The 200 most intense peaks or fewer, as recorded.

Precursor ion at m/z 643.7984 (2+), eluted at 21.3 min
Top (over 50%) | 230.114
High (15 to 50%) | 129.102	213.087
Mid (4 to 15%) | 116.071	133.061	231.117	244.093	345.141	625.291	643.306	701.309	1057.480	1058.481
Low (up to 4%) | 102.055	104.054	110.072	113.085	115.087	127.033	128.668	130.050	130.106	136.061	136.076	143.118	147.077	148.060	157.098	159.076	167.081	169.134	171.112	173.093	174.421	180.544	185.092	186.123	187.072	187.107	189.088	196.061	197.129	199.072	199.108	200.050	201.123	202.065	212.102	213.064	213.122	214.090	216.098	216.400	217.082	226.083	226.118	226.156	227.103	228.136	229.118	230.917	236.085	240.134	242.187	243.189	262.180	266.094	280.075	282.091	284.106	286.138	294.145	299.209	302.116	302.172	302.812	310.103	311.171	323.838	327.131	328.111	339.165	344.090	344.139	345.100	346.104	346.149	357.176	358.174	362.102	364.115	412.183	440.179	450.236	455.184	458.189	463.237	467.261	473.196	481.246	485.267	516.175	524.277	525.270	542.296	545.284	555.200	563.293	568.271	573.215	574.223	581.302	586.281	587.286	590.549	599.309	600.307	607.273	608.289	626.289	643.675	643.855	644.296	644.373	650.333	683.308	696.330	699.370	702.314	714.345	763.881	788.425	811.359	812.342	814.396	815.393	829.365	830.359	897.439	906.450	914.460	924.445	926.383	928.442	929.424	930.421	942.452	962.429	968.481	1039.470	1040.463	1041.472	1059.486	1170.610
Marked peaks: 230.114 y2+, 213.087 y2-NH3+, 1057.480 b10+, 244.093 b2+, 231.117 y2+ iso1, 133.061 y1+, 345.141 y3+, 1058.481 b10+ iso1, 1039.470 b10-H2O+, 242.187 int. LK, 357.176 b3+, 811.359 b8-H2O+, 226.083 b2-H2O+, 829.365 b8+, 339.165 b3-H2O+, 102.055 a1+, 714.345 b7+, 581.302 b6-H2O+, 696.330 b7-H2O+, 212.102 y2-H2O+, 542.296 b5+, 524.277 b5-H2O+, 229.118 int. DL, 328.111 y3-NH3+, 924.445 b9-H2O+, 201.123 int. DL-CO, 467.261 b4-H2O+, 812.342 b8-NH3+, 1059.486 b10+ iso2, 914.460 a9+, 599.309 b6+, 214.090 y2-NH3+ iso1, 327.131 y3-H2O+, 485.267 b4+, 358.174 int. KGGD, 186.123 int. KG, 525.270 b5-NH3+, 930.421 y9+, 216.098 a2+, 228.136 int. NL, 942.452 b9+, 243.189 int. LK iso1, 299.209 int. LKG
Top hit: ENLKGGDDLDPN - 0.99
PTMs: none
Molecular formula: C52H83N15O23
Monoisotopic mass: 1285.5786 Da
Precursor mass error: +2.8 ppm
Source protein: creatine kinase (C7ASM1)
Location: 113-124
Residues whose order the peaks leave open: E1-N2

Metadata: The sample under study is from Siniperca chuatsi. The study profiles the peptidome of Chouguiyu, a traditional fermented mandarin fish, after 0, 4 and 8 days of fermentation, with three samples per time point. It aims to identify ACE inhibitory peptides, their precursor proteins, and the microbes whose proteases may form them. There was no protease digestion in this experiment. Instrument and fragmentation method: Q Exactive HF, HCD.